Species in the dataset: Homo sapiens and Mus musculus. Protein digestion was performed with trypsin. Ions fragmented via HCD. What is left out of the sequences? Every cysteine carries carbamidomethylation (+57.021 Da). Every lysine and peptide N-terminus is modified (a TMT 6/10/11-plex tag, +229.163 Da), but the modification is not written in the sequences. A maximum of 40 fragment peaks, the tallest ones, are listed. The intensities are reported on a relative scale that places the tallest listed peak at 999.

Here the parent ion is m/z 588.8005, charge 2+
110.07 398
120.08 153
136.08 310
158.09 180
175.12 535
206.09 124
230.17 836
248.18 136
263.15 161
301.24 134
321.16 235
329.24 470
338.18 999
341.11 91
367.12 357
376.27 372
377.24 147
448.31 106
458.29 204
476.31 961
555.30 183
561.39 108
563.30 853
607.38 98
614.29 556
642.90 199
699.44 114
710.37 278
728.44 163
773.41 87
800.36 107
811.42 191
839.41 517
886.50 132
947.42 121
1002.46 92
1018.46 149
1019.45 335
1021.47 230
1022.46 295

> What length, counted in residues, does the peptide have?
7 amino acid residues.

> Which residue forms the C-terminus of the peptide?
Arginine, written R.

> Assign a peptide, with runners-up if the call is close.
#1 FADFEYR [high]

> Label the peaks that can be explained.
175.12: y_1; 338.18: y_2; 614.29: y_4; 800.36: y_6; 377.24: b_1; 563.30: b_3; 710.37: b_4; 839.41: b_5; 158.09: y_1-17; 321.16: y_2-17; 811.42: a_5; 120.08: imm. F; 136.08: imm. Y; 230.17: whole tag

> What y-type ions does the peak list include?
y1, y2, y4 and y6.